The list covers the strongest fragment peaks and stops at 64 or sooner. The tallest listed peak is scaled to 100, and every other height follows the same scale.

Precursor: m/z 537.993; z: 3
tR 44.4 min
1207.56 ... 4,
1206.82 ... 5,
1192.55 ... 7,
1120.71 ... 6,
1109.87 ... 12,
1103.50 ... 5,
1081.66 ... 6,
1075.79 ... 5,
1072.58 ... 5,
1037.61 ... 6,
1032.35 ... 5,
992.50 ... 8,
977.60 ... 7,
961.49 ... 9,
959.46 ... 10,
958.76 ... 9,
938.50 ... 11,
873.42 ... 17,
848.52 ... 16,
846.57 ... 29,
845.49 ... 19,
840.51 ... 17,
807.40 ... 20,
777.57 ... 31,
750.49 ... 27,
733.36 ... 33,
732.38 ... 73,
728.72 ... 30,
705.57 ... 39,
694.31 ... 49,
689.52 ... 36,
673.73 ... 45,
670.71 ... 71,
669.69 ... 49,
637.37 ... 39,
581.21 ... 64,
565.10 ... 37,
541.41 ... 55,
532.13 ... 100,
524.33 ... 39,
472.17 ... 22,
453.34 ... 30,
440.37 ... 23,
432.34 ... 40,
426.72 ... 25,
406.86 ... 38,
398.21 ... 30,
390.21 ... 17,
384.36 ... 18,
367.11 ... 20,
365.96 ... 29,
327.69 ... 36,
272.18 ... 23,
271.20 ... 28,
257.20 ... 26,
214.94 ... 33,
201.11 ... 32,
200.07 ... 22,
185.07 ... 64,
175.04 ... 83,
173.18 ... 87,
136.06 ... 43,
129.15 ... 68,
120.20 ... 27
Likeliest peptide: RDRLLLLGSGVGTVR, probability 0.99
Matched intensity: 38%
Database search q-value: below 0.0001
Observed mass: 1610.957 Da
Order taken from the database: D2-R3, G8-G10, G12-T13
Marked peaks:
a1	129.15
y1	175.04
b3++	214.94
y2-NH3	257.20
b4++	271.20
b5++	327.69
b6++	384.36
y4	432.34
precursor-H2O+++	532.13
b4 or b10++	541.41
b13++	669.69
y14++	728.72
y8	732.38
y8 iso1	733.36
b6-NH3	750.49
y9	845.49
y10	958.76
b10	1081.66

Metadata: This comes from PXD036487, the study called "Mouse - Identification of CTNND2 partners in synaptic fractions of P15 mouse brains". This one is from Mus musculus. Experimental condition: strain: Swiss; material: brain synaptic membrane fraction; time: postnatal day 15. Protein digestion was performed with trypsin. Instrument = Orbitrap Fusion; fragmentation = HCD. MS2 resolution: low (0.5 m/z tolerance).